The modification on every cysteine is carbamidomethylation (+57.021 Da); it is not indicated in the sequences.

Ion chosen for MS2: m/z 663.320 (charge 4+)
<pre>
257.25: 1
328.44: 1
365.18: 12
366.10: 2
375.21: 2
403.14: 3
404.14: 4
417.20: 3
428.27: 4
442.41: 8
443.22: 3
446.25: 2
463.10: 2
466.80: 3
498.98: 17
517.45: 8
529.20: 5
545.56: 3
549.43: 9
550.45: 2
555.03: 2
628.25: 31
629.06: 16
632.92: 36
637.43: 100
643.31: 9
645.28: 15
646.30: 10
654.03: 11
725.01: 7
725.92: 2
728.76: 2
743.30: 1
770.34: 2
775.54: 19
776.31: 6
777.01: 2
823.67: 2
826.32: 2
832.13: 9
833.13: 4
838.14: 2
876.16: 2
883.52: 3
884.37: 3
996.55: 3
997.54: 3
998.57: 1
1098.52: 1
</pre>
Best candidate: no reliable match

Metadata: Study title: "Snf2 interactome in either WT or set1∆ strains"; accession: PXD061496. Sample organism: Saccharomyces cerevisiae. Sample details: material: Snf2-GFP affinity purification; extract: GFP nanobody pull-down, in-gel trypsin digest. The proteins were cleaved with trypsin. Spectra from Orbitrap Fusion. Fragments were measured at unit resolution, so match them within 0.5 m/z.